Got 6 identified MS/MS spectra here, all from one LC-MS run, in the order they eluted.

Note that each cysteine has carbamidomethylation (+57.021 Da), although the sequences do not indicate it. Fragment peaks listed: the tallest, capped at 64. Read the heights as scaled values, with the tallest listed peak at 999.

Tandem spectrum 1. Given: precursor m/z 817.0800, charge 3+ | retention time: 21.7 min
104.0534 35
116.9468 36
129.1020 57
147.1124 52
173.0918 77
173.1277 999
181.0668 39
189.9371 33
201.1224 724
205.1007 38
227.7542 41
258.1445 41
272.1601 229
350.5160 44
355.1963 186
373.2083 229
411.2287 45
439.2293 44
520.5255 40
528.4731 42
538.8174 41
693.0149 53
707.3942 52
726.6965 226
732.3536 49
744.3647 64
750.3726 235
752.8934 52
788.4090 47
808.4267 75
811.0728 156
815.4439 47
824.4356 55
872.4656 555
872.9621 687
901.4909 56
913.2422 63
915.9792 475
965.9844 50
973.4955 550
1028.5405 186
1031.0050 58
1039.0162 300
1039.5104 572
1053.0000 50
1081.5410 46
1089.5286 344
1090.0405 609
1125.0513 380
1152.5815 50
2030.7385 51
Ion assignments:
147.1124 → y1 +K
1028.5405 → y9
872.4656 → y15(2+)
915.9792 → y16(2+) +S
973.4955 → y17(2+) +D
1039.0162 → y18(2+) +M
1089.5286 → y19(2+) +T
726.6965 → y19(3+)
1125.0513 → y20(2+) +A
750.3726 → y20(3+)
201.1224 → b2 +SL
272.1601 → b3 +A
373.2083 → b4 +T
129.1020 → y1-H2O
258.1445 → y2-NH3
173.0918 → y3-NH3(2+)
355.1963 → b4-H2O
173.1277 → a2
811.0728 → p-H2O(3+)
104.0534 → Imm-M
872.9621 → y15(2+) isotope
1039.5104 → y18(2+) isotope
Assignment: SLATMDSPPHQKQPQRGEVSQK (prob. 90%)
Modified residues: none; Mass error: +0.1 ppm; Intensity explained: 79%; Protein: Mediator of DNA damage checkpoint protein 1 (MDC1, Q14676); Location: 1814-1835; Neutral mass: 2448.218 Da; Stretches of unproven order: S1-L2, P8-Q13, P14-Q21

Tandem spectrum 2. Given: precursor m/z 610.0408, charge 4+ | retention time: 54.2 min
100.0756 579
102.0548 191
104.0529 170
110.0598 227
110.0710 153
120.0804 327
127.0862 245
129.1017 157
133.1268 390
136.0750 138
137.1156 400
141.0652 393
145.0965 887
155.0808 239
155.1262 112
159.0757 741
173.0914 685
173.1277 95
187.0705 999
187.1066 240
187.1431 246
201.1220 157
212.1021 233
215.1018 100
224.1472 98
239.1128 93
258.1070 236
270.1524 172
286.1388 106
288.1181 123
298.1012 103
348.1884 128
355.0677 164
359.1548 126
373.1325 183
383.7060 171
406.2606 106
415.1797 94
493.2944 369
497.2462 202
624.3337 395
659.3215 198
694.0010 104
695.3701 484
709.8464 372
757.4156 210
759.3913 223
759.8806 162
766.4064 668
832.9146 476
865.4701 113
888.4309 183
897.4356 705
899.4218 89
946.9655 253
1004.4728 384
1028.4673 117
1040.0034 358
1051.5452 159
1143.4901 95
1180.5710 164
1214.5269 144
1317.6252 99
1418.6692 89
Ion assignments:
865.4701 → y8
1180.5710 → y11 +EDA
1317.6252 → y12 +H
659.3215 → y12(2+)
1418.6692 → y13 +T
709.8464 → y13(2+)
759.3913 → y14(2+) +V
832.9146 → y15(2+) +F
897.4356 → y16(2+) +E
946.9655 → y17(2+) +V
1004.4728 → y18(2+) +D
1040.0034 → y19(2+) +A
173.0914 → b2 +AT
359.1548 → b4 +GE
187.1066 → y3-NH3(2+)
888.4309 → y16-H2O(2+)
155.0808 → b2-H2O
212.1021 → b3-H2O
145.0965 → a2
102.0548 → Imm-E
104.0529 → Imm-M
110.0710 → Imm-H
120.0804 → Imm-F
Assignment: ATGEADVEFVTHEDAVAAM[Oxidation]SKDK (prob. 90%)
Modified residues: oxidation on M19; Mass error: +9.3 ppm; Intensity explained: 41%; Protein: Heterogeneous nuclear ribonucleoprotein H3 (HNRNPH3, P31942); Location: 233-255; Neutral mass: 2436.134 Da; Stretches of unproven order: A1-T2, G3-E4, E13-A15, V16-K23

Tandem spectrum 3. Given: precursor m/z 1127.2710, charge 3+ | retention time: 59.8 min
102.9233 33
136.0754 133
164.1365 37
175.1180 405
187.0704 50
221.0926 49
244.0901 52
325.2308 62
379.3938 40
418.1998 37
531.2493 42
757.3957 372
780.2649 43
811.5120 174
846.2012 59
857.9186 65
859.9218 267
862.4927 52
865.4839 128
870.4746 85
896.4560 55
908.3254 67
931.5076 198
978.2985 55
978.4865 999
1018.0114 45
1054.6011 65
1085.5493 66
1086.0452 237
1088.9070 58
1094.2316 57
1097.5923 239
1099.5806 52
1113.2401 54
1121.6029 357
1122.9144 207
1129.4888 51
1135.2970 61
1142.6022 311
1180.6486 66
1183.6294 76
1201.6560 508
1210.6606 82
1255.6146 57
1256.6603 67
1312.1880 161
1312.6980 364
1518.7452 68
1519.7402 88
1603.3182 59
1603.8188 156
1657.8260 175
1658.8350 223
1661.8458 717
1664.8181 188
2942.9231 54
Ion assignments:
175.1180 → y1 +R
418.1998 → y3 +QD
757.3957 → y6 +PNK
870.4746 → y7 +I
1097.5923 → y9 +NL
1210.6606 → y10 +I
931.5076 → y16(2+)
1201.6560 → y21(2+)
978.4865 → b8
1518.7452 → b13
1085.5493 → b19(2+)
1312.1880 → b23(2+)
1603.3182 → b28(2+)
1121.6029 → p-NH3(3+)
244.0901 → int. QD
136.0754 → Imm-Y
1312.6980 → b23(2+) isotope
1519.7402 → b13 isotope
1603.8188 → b28(2+) isotope
Assignment: IRYESLTDPSKLDSGKELHINLIPNKQDR (prob. 90%)
Modified residues: none; Mass error: +0.5 ppm; Intensity explained: 52%; Protein: Heat shock protein HSP 90-alpha (HSP90AA1, P07900); Location: 59-87; Neutral mass: 3378.791 Da; Stretches of unproven order: I1-D8, P9-D13, S14-H19, N21-L22, P24-K26, Q27-D28

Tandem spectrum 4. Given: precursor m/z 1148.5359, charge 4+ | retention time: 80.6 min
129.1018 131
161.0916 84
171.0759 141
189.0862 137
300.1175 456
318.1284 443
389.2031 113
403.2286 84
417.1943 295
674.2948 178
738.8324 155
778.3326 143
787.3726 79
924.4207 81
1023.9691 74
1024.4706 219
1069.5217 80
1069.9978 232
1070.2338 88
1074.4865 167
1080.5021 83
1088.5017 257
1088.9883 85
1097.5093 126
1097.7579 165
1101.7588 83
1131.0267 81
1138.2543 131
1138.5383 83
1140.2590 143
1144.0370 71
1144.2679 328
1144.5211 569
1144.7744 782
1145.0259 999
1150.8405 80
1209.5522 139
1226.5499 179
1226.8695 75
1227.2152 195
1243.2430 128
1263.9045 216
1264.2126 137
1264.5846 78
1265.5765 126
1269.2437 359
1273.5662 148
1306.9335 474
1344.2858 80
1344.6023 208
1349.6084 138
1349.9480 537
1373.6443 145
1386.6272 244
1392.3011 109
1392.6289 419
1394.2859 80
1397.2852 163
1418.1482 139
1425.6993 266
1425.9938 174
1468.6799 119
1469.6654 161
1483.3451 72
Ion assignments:
403.2286 → y3 +QQK
778.3326 → y6 +EMD
738.8324 → y12(2+)
924.4207 → y15(2+) +KQD
1023.9691 → y17(2+) +AQ
1088.5017 → y18(2+) +E
1145.0259 → y19(2+) +L
1209.5522 → y20(2+) +E
1273.5662 → y21(2+) +Q
1373.6443 → y23(2+) +SL
1349.6084 → y34(3+)
1392.3011 → y35(3+) +Q
189.0862 → b2 +TS
318.1284 → b3 +E
417.1943 → b4 +V
674.2948 → b6 +QE
787.3726 → b7 +L
1144.5211 → b10 +QND
129.1018 → y1-H2O
171.0759 → b2-H2O
300.1175 → b3-H2O
1264.5846 → b22-NH3(2+)
161.0916 → a2
1144.0370 → p-H2O(4+)
1144.2679 → p-NH3(4+)
1349.9480 → y34(3+) isotope
1392.6289 → y35(3+) isotope
Assignment: TSEVQELQNDLDRETSSLQELEAQKQDAQDRLDEMDQQK (prob. 90%)
Modified residues: none; Mass error: -2.6 ppm; Intensity explained: 50%; Protein: Epidermal growth factor receptor substrate 15-like 1 (EPS15L1, Q9UBC2); Location: 418-456; Neutral mass: 4590.114 Da; Stretches of unproven order: T1-S2, Q8-D10, L11-S16, S17-L18, A23-Q24, K25-D27, A28-D33, E34-D36, Q37-K39

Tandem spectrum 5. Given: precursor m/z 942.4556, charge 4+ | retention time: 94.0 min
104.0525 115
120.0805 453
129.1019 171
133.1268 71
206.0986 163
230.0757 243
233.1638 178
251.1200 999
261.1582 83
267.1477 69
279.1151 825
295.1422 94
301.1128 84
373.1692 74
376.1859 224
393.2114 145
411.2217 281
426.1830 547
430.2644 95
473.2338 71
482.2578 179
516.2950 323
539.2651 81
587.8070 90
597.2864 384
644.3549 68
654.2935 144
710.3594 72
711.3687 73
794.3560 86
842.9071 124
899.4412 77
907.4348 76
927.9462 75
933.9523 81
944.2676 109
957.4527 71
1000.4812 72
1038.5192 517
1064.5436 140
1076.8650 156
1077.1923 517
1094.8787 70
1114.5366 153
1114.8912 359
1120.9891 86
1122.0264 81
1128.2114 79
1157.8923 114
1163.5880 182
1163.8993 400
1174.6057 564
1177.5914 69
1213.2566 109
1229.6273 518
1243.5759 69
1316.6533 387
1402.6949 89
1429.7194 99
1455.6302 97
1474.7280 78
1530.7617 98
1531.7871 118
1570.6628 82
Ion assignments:
516.2950 → y4
1229.6273 → y11
1316.6533 → y12 +S
1429.7194 → y13 +I
1038.5192 → y28(3+)
1076.8650 → y29(3+) +D
1114.5366 → y30(3+) +L
1163.5880 → y31(3+) +F
279.1151 → b2 +MF
426.1830 → b3 +F
539.2651 → b4 +L
654.2935 → b5 +D
251.1200 → a2
233.1638 → int. FL-CO
261.1582 → int. FL
267.1477 → int. FF-CO
295.1422 → int. FF
373.1692 → int. SPST
376.1859 → int. FLD
430.2644 → int. KTIS
104.0525 → Imm-M
120.0805 → Imm-F
1077.1923 → y29(3+) isotope
Assignment: MFFLDPSDLDVERDEEAVKTISPSTSNNIPLMR (prob. 90%)
Modified residues: none; Mass error: -7.9 ppm; Intensity explained: 55%; Protein: Serine/threonine-protein kinase D3 (PRKD3, O94806); Location: 370-402; Neutral mass: 3765.793 Da; Stretches of unproven order: M1-F2, P6-T20, P23-I29, P30-R33

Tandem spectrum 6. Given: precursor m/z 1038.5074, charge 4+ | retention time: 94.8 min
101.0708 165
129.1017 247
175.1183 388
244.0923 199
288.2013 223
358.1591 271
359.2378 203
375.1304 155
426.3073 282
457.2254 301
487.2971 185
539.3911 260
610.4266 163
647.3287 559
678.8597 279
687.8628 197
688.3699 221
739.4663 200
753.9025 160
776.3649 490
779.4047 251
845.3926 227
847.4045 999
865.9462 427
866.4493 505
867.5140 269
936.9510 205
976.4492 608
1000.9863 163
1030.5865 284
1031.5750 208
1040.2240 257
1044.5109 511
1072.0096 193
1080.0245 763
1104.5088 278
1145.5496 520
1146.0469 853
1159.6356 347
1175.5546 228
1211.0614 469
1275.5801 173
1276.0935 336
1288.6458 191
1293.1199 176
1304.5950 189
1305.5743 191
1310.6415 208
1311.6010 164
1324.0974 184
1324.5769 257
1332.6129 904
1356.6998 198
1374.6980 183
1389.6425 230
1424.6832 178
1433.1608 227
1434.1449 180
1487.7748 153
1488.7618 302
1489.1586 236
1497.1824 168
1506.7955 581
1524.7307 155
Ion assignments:
175.1183 → y1 +R
288.2013 → y2 +L
359.2378 → y3 +A
487.2971 → y4 +Q
647.3287 → y5 +C
776.3649 → y6 +E
847.4045 → y7 +A
976.4492 → y8 +E
1104.5088 → y9 +Q
1175.5546 → y10 +A
1304.5950 → y11 +E
936.9510 → y16(2+)
1000.9863 → y17(2+) +Q
1044.5109 → y18(2+) +S
1080.0245 → y19(2+) +A
1145.5496 → y20(2+) +M
1211.0614 → y21(2+) +M
1275.5801 → y22(2+) +E
1332.6129 → y23(2+) +N
426.3073 → b4
539.3911 → b5 +L
610.4266 → b6 +A
739.4663 → b7 +E
867.5140 → b8 +Q
1030.5865 → b9 +Y
1159.6356 → b10 +E
687.8628 → b12(2+) +QS
865.9462 → b15(2+) +INE
1488.7618 → b26(2+)
1324.0974 → y23-NH3(2+)
1356.6998 → b12-H2O
678.8597 → b12-H2O(2+)
244.0923 → int. NE
358.1591 → int. LDE
375.1304 → int. NEM
101.0708 → Imm-Q
688.3699 → b12(2+) isotope
866.4493 → b15(2+) isotope
1146.0469 → y20(2+) isotope
Assignment: KLAILAEQYEQSINEMMASQALRLDEAQEAECQALR (prob. 99%)
Modified residues: only the fixed ones; Mass error: -3.1 ppm; Intensity explained: 71%; Protein: Serine/threonine-protein kinase TAO3 (TAOK3, Q9H2K8); Location: 764-799; Neutral mass: 4150.000 Da; Stretches of unproven order: K1-I4, Q11-S12, A21-D25

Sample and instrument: The sample was sourced from Homo sapiens. Sample conditions: extract: whole proteome; method: triplex SILAC (light/medium/heavy), basic reversed-phase fractionation, Q Exactive; silac mix: light lenalidomide 1 uM, medium lenalidomide 10 uM, heavy DMSO; fraction: 17. The digesting enzyme was trypsin. Spectra were acquired by HCD fragmentation.